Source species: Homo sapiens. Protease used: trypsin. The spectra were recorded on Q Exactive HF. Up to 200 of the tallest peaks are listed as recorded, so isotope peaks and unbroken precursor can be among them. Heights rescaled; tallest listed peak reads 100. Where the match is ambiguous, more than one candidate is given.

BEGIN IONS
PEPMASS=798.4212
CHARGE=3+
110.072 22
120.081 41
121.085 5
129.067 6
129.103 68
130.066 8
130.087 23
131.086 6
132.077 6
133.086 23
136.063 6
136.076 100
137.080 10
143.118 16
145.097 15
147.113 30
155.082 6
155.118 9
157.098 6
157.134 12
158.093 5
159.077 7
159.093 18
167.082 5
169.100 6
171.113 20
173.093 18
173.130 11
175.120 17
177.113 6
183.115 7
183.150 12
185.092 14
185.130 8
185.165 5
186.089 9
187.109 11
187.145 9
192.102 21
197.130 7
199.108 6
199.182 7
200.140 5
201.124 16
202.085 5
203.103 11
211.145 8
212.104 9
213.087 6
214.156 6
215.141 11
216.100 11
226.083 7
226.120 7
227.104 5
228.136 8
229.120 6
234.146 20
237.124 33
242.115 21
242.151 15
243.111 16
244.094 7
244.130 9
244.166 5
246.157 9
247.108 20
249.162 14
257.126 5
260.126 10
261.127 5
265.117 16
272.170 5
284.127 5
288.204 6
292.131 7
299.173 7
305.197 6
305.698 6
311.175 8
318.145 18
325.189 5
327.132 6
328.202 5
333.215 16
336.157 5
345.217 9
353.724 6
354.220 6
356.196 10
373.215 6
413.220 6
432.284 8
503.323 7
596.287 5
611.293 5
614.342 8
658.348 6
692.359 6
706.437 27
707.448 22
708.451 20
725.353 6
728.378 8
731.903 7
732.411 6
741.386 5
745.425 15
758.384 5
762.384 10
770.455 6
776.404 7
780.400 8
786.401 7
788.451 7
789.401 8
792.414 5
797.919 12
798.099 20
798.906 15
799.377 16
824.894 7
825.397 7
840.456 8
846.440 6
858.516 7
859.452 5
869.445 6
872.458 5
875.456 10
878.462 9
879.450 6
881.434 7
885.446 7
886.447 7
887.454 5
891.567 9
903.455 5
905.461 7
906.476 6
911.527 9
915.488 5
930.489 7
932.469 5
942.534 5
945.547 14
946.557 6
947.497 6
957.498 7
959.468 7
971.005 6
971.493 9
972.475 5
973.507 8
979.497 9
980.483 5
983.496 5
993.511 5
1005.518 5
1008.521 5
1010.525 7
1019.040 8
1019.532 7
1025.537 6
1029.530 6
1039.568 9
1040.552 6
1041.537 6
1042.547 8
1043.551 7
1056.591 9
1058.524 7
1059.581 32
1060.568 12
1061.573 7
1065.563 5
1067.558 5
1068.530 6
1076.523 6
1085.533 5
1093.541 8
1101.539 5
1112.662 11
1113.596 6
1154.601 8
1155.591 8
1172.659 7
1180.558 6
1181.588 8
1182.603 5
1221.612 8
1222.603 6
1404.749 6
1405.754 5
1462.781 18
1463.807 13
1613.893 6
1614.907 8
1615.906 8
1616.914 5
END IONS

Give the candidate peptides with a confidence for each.
1) YTALDKWTNQLNSLNQAVVSK (very strong)

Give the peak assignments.
136.076 = Y immonium, 129.103 = y1-H2O, 237.124 = a2, 1059.581 = y10, 147.113 = y1, 130.087 = y1-NH3, 234.146 = y2, 247.108 = b2-H2O, 159.093 = W immonium, 318.145 = b3-H2O, 265.117 = b2, 333.215 = y3, 745.425 = y7, 945.547 = y9, 137.080 = Y immonium isotope, 356.196 = int NQL, 979.497 = b8, 878.462 = b7, 1221.612 = b10, 1042.547 = y10-NH3, 432.284 = y4, 1093.541 = b9, 614.342 = y6-NH3, 503.323 = y5, 1172.659 = y11, 1043.551 = y10-NH3 isotope, 858.516 = y8, 299.173 = int QAV, 413.220 = int NQAV, 946.557 = y9 isotope, 373.215 = y7++, 1076.523 = b9-NH3, 692.359 = b6, 611.293 = b10++, 972.475 = b17-H2O++, 915.488 = y16++, 336.157 = b3, 792.414 = p-H2O+++

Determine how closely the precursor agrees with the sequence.
The calculated value is m/z 798.4202, and the resulting error is +1.3 ppm.

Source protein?
COP9 signalosome complex subunit 2 (COPS2, P61201), residues 421 to 441.